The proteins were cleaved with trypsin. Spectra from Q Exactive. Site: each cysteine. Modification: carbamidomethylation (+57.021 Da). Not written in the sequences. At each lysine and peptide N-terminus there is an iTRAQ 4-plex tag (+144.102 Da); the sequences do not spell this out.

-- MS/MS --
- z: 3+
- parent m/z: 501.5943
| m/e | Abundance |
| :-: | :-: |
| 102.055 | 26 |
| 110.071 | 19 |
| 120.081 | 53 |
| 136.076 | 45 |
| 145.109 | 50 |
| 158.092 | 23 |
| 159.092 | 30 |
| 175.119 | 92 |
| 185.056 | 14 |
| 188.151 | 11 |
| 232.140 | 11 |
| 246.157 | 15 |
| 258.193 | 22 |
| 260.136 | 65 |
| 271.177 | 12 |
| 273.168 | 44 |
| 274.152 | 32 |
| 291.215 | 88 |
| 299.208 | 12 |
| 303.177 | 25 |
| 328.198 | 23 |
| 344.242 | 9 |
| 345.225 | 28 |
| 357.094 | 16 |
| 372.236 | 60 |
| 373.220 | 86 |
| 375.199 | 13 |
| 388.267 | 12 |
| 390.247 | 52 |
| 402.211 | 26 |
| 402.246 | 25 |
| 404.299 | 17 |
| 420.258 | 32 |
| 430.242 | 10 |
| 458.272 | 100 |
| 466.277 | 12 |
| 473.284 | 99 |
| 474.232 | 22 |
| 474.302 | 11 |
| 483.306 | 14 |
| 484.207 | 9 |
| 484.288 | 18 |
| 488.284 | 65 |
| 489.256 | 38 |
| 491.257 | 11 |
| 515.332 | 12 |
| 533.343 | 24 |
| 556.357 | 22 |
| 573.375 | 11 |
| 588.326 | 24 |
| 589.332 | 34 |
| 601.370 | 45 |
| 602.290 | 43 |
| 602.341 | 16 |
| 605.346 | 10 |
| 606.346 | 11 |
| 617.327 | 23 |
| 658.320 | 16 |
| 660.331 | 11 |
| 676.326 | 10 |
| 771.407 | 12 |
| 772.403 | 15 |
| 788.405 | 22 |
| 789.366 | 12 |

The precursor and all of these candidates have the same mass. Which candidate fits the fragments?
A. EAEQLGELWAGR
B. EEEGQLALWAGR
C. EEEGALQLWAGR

The answer is A.

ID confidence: 99%
Peaks accounted for: {"Imm-E": 102.055, "cleaved tag": 145.109, "y1-NH3": 158.092, "Imm-W": 159.092, "y1": 175.119, "y2": 232.140, "a1": 246.157, "b1": 274.152, "y3": 303.177, "b3": 474.232, "y4": 489.256, "b4": 602.290, "y5": 602.341, "b6": 772.403, "y7": 788.405}